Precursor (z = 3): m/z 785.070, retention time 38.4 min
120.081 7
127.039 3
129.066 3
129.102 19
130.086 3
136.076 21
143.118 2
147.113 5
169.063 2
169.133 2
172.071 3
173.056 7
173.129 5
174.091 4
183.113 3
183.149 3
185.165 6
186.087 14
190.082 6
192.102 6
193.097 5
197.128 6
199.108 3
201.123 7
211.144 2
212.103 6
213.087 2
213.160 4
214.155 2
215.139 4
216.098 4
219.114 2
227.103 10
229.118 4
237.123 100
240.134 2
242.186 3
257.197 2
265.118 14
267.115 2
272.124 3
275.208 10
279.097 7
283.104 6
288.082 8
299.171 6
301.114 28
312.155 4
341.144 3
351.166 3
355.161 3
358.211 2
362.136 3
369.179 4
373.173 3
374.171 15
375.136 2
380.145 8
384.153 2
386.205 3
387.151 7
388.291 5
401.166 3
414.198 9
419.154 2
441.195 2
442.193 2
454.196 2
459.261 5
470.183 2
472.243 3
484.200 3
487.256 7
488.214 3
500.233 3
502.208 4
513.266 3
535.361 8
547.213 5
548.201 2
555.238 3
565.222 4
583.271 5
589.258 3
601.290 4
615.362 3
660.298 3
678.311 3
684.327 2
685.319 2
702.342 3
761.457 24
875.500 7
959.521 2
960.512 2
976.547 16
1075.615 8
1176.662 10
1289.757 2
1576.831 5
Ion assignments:
- y1, 147.11
- y2, 275.21
- y3, 388.29
- y4, 535.36
- y6, 761.46
- y7, 875.50
- y8, 976.55
- y9, 1075.62
- y10, 1176.66
- y11, 1289.76
- y14, 1576.83
- b2, 265.12
- b3, 380.15
- b5, 565.22
- b6, 678.31
- y1-H2O, 129.10
- y1-NH3, 130.09
- y2-H2O, 257.20
- y8-NH3, 959.52
- b3-H2O, 362.14
- b4-H2O, 419.15
- b5-H2O, 547.21
- b5-NH3, 548.20
- b6-H2O, 660.30
- a2, 237.12
- int(DG), 173.06
- int(TV-CO), 173.13
- int(TV-H2O), 183.11
- int(IV-CO), 185.17
- int(GQ), 186.09
- int(LT-H2O), 197.13
- int(PE-CO), 199.11
- int(TV), 201.12
- int(NP), 212.10
- int(IV), 213.16
- int(LT), 215.14
- int(TN), 216.10
- int(PE), 227.10
- int(DL), 229.12
- int(IK), 242.19
- int(VGD), 272.12
- int(YD), 279.10
- int(GDD), 288.08
- int(GQI), 299.17
- int(DGQ), 301.11
- int(NPE), 341.14
- int(PEF), 374.17
- int(VGDD), 387.15
- int(GDDL), 401.17
- int(DGQI), 414.20
- int(TNPE), 442.19
- int(PEFI), 487.26
- int(NPEF), 488.21
- imm. F, 120.08
- imm. Y, 136.08
Ranked matches: {"TYDGQIVGDDLTVTNPEFIKK": "confident, 99%"}
Monoisotopic mass: 2352.1849 Da
Share of listed intensity explained: 77%
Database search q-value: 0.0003
Protein: Enolase (ENO, Q9HDT3)
Order not shown by the fragments: T1-Y2, G4-Q5, G8-D10, P16-E17

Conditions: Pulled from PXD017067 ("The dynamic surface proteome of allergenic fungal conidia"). Experimental condition: organism: Alternaria alternata; material: resting conidia. The digest was prepared with trypsin. The data come from Q Exactive.